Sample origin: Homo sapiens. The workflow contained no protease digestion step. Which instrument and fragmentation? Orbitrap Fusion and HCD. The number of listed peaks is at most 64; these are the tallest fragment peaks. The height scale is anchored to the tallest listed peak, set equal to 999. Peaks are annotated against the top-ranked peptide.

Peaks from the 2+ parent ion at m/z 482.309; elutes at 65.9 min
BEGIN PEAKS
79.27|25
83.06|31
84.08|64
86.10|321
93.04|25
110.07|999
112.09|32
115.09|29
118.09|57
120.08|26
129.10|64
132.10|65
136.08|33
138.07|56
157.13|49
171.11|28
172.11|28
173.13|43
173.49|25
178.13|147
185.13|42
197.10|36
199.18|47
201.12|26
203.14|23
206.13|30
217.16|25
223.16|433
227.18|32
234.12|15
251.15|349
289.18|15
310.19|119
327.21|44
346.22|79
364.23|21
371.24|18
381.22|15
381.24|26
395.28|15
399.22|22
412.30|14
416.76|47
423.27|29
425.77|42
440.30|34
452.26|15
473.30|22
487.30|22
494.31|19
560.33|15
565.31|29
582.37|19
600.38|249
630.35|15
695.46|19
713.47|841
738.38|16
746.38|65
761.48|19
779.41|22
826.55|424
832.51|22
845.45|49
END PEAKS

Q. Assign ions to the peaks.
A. 132.10 y1 +I, 203.14 y2 +A, 600.38 y6, 713.47 y7 +L, 826.55 y8 +L, 251.15 b2 +HL, 364.23 b3 +L, 289.18 b5²⁺ +GR, 761.48 b7 +LA, 381.24 b7²⁺, 832.51 b8 +A, 416.76 b8²⁺, 185.13 y2-H2O, 346.22 b3-H2O, 560.33 b5-NH3, 223.16 a2, 473.30 precursor-H2O²⁺, 171.11 internal LG, 199.18 internal LL-CO, 227.18 internal LL, 327.21 internal LGR, 440.30 internal LLGR, 86.10 imm. L/I, 110.07 imm. H, 112.09 imm. R-NH3

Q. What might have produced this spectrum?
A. HLLGRLAAI
Match confidence: good
Alternative assignments: -

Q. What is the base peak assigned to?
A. The ion observed at m/z 110.07 is imm. H. It represents the immonium ion of histidine.